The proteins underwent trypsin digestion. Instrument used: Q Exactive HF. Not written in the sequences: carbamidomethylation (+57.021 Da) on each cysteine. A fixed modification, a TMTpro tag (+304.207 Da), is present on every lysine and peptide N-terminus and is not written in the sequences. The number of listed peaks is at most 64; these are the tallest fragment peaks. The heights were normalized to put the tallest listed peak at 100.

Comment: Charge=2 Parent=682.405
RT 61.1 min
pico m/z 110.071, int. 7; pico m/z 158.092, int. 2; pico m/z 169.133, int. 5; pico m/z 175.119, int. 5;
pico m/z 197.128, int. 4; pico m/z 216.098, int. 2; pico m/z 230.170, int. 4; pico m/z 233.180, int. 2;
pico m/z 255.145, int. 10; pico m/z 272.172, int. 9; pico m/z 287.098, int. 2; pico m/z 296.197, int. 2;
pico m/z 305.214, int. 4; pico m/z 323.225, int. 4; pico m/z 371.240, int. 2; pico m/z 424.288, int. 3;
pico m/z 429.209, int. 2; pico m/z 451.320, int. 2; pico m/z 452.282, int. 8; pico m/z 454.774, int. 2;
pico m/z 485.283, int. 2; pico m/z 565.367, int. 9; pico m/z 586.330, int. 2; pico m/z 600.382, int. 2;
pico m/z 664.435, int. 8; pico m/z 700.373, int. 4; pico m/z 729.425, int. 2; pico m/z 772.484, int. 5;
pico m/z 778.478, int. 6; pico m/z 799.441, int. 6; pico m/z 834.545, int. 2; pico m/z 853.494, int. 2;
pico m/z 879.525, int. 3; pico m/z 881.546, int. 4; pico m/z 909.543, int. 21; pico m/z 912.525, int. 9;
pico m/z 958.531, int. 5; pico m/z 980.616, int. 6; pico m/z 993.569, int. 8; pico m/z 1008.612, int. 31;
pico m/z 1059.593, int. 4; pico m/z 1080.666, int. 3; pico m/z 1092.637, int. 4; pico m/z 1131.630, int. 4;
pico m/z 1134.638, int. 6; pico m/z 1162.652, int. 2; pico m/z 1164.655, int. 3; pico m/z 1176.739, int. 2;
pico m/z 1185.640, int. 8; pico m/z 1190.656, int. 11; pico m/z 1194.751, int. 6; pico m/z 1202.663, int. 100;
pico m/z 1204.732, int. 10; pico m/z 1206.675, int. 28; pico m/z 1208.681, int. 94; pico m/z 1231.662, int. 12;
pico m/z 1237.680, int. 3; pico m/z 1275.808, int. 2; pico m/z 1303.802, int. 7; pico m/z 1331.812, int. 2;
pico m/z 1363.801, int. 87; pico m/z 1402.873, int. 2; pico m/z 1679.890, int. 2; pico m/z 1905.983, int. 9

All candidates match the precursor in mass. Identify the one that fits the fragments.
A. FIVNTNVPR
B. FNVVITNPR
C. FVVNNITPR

The answer is A. Matched fragment ions of the b and y series: 15 for A, 5 for B and 5 for C.

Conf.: 0.99
Peak labels: 1363.80 (parent) | 255.15 (y2-NH3) | 272.17 (y2) | 912.53 (y8) | 565.37 (b2) | 452.28 (b1) | 664.44 (b3) | 993.57 (b6) | 799.44 (y7) | 778.48 (b4) | 175.12 (y1) | 1092.64 (b7) | 700.37 (y6) | 305.21 (whole tag) | 424.29 (a1) | 879.53 (b5) | 371.24 (y3) | 586.33 (y5) | 485.28 (y4) | 158.09 (y1-NH3)